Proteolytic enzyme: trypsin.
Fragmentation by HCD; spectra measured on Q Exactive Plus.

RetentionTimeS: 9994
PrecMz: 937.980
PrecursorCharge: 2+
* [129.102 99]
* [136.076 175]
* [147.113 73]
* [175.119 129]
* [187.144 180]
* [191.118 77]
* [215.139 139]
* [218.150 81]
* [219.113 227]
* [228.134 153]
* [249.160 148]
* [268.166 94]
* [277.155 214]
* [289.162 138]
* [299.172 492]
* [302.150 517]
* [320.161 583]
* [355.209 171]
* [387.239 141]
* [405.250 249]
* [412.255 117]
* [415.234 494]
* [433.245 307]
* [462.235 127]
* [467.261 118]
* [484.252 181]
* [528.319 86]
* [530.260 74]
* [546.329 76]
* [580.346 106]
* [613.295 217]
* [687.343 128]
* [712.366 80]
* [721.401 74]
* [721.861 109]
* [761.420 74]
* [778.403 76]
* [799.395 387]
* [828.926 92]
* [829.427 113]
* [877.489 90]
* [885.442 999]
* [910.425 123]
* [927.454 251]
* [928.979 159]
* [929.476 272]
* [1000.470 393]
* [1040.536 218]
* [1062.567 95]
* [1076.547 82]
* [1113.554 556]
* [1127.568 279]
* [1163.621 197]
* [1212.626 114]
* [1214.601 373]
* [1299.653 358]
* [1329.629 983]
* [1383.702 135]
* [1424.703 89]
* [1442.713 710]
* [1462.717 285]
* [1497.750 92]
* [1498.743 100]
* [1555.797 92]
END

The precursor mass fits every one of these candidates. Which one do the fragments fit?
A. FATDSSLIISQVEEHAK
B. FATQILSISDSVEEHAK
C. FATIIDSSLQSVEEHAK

Candidate C: FATIIDSSLQSVEEHAK. Ion types: b and y; matched: 13 for A, 14 for B and 21 for C.

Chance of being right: 0.99
Peak labels:
129.102 → y1-H2O
147.113 → y1
187.144 → internal-TI-CO
191.118 → a2
215.139 → internal-TI
218.150 → y2
219.113 → b2
302.150 → b3-H2O
320.161 → b3
355.209 → y3
405.250 → a4
415.234 → b4-H2O
433.245 → b4
484.252 → y4
528.319 → b5-H2O
546.329 → b5
613.295 → y5
712.366 → y6
721.861 → y13^2
778.403 → y14^2
799.395 → y7
828.926 → y15^2
829.427 → y15^2 M+1
910.425 → y8-NH3
927.454 → y8
928.979 → parent-H2O^2
929.476 → parent-H2O^2 M+1
1040.536 → y9
1127.568 → y10
1214.601 → y11
1329.629 → y12
1424.703 → y13-H2O
1442.713 → y13
1555.797 → y14